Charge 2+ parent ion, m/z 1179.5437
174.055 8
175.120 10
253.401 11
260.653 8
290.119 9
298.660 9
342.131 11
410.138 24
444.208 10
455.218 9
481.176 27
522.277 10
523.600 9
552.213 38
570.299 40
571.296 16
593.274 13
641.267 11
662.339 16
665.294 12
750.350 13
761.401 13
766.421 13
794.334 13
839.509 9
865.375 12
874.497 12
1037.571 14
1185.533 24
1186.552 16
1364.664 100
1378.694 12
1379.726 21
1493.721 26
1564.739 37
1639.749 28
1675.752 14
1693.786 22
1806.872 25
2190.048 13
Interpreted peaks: 290.119 (M(ox)AA internal), 410.138 (b3), 481.176 (b4), 552.213 (b5), 662.339 (y6), 665.294 (b6), 761.401 (y7), 794.334 (b7), 865.375 (b8), 874.497 (y8), 1364.664 (y12), 1493.721 (y13), 1564.739 (y14), 1675.752 (y15-H2O), 1693.786 (y15), 1806.872 (y16)
Top candidate: DFM(ox)AALEAEPYDDIVGETVEK
Confidence in the match: 99%
Mods: oxidation on M3
Elemental formula: C103H156N22O39S
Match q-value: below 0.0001
Protein's organism: Mus musculus
Observed mass: 2357.073 Da
Order not fixed by the main ion series: D1-M3, P10-D13, G16-K21

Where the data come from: Source species: Mus musculus. Digested with trypsin. Peptides were fragmented with HCD and the spectra were recorded on Q Exactive Plus.